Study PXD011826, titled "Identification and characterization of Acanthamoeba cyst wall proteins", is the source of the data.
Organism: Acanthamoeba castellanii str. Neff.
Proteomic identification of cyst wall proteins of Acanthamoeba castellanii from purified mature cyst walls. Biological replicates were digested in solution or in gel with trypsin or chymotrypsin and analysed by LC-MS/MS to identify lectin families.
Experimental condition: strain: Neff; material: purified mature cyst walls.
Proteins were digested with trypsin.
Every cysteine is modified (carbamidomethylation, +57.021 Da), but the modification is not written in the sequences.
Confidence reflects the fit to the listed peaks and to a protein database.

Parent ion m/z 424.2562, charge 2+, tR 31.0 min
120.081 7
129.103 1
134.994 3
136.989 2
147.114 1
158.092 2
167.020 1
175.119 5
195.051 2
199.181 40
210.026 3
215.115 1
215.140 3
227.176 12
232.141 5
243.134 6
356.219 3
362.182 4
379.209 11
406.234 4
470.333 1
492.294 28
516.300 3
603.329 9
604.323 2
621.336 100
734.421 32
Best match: LLELFGR (99%)
Elemental formula: C40H66N10O10
Monoisotopic mass: 846.4963 Da
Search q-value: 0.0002
Protein match: Glutamine synthetase (ACA1_037020, L8H280)
Position in protein: 42-48
Precursor neutral mass: 846.498 Da
Residues the ladder does not order: none
Identified fragments:
y1	175.12
y2	232.14
y3	379.21
y4	492.29
y5	621.34
y6	734.42
b2	227.18
b3	356.22
y1-NH3	158.09
y2-NH3	215.12
y3-NH3	362.18
y5-H2O	603.33
a2	199.18
internal LE-CO	215.14
internal LE	243.13
imm. F	120.08